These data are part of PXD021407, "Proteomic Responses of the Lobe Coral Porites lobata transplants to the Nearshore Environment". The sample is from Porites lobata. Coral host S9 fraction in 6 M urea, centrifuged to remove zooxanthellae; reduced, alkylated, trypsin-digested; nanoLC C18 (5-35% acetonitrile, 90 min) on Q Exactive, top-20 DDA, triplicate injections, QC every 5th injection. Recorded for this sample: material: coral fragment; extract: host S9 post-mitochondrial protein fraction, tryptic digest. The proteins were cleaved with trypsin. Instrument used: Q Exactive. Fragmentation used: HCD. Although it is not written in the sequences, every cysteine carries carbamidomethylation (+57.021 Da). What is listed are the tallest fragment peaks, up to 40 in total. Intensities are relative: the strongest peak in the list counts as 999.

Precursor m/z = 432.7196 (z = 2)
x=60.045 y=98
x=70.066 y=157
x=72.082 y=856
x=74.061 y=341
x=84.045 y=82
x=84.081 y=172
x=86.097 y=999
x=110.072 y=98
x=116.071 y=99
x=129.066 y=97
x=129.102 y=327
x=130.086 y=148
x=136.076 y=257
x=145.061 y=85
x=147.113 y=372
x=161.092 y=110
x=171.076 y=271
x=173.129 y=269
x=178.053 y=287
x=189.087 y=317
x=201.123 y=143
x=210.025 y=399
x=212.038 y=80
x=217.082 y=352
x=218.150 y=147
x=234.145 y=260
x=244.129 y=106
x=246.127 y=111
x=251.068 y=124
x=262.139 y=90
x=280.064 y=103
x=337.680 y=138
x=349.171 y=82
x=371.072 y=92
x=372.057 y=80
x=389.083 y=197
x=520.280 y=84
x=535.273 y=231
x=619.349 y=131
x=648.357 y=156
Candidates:
1. TDISVDSK	almost certain, 99%
Mods: none
Elemental formula: C35H61N9O16
Theoretical neutral mass: 863.4236 Da
Error: +1.2 ppm
Bonds covered: 5 of 7
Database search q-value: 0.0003
Source protein: ADF-H domain-containing protein (PLOB_00006781, A0ABN8QHF5)
Location: 164-171
Species: Porites lobata
Measured neutral mass: 863.425 Da
Ions assigned:
x=60.045 y=98 imm. S
x=70.066 y=157 n/a
x=72.082 y=856 imm. V
x=74.061 y=341 a1
x=84.045 y=82 n/a
x=84.081 y=172 imm. K-17
x=86.097 y=999 imm. L/I
x=110.072 y=98 n/a
x=116.071 y=99 n/a
x=129.066 y=97 n/a
x=129.102 y=327 y1-18
x=130.086 y=148 y1-17
x=136.076 y=257 n/a
x=145.061 y=85 n/a
x=147.113 y=372 y1
x=161.092 y=110 n/a
x=171.076 y=271 n/a
x=173.129 y=269 internal-IS-28
x=178.053 y=287 n/a
x=189.087 y=317 a2
x=201.123 y=143 internal-IS
x=210.025 y=399 n/a
x=212.038 y=80 n/a
x=217.082 y=352 b2
x=218.150 y=147 n/a
x=234.145 y=260 y2
x=244.129 y=106 n/a
x=246.127 y=111 n/a
x=251.068 y=124 n/a
x=262.139 y=90 n/a
x=280.064 y=103 n/a
x=337.680 y=138 n/a
x=349.171 y=82 y3
x=371.072 y=92 n/a
x=372.057 y=80 n/a
x=389.083 y=197 n/a
x=520.280 y=84 n/a
x=535.273 y=231 y5
x=619.349 y=131 n/a
x=648.357 y=156 y6